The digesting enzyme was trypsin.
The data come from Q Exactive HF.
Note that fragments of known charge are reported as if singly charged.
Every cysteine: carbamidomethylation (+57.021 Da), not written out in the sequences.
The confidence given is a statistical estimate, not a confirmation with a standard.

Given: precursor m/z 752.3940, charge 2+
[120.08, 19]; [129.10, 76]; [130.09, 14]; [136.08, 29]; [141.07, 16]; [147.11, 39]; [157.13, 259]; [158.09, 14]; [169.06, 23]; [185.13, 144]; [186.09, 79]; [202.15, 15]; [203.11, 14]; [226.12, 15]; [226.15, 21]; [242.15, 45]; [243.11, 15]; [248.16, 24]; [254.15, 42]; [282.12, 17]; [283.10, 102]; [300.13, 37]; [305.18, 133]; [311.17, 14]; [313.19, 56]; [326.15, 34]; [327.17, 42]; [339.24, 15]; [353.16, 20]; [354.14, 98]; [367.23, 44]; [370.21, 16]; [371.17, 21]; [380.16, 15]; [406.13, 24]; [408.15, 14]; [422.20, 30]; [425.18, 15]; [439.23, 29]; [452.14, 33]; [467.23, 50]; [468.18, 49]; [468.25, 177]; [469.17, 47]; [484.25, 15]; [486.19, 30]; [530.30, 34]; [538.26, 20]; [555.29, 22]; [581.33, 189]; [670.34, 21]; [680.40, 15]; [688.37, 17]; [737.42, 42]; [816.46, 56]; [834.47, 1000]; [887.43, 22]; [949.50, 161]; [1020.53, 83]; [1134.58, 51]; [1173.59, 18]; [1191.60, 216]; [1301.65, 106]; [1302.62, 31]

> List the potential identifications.
ALQGNADPGVLYGTK
Confidence: 0.99
Close rivals: none found

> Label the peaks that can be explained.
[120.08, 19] ?; [129.10, 76] y1-H2O+; [130.09, 14] y1-NH3+; [136.08, 29] imm(Y); [141.07, 16] ?; [147.11, 39] y1+; [157.13, 259] a2+; [158.09, 14] int(QG-CO); [169.06, 23] ?; [185.13, 144] b2+; [186.09, 79] int(QG); [202.15, 15] ?; [203.11, 14] ?; [226.12, 15] ?; [226.15, 21] ?; [242.15, 45] int(LQ); [243.11, 15] int(GNA); [248.16, 24] y2+; [254.15, 42] int(PGV); [282.12, 17] ?; [283.10, 102] ?; [300.13, 37] int(QGN); [305.18, 133] y3+; [311.17, 14] ?; [313.19, 56] b3+; [326.15, 34] ?; [327.17, 42] ?; [339.24, 15] ?; [353.16, 20] ?; [354.14, 98] ?; [367.23, 44] int(PGVL); [370.21, 16] b4+; [371.17, 21] int(QGNA); [380.16, 15] ?; [406.13, 24] ?; [408.15, 14] ?; [422.20, 30] ?; [425.18, 15] ?; [439.23, 29] ?; [452.14, 33] ?; [467.23, 50] b5-NH3+; [468.18, 49] ?; [468.25, 177] y4+; [469.17, 47] ?; [484.25, 15] b5+; [486.19, 30] ?; [530.30, 34] int(PGVLY); [538.26, 20] b6-NH3+; [555.29, 22] b6+; [581.33, 189] y5+; [670.34, 21] ?; [680.40, 15] y6+; [688.37, 17] ?; [737.42, 42] y7+; [816.46, 56] y8-H2O+; [834.47, 1000] y8+; [887.43, 22] ?; [949.50, 161] y9+; [1020.53, 83] y10+; [1134.58, 51] y11+; [1173.59, 18] y12-H2O+; [1191.60, 216] y12+; [1301.65, 106] y13-H2O+; [1302.62, 31] y13-NH3+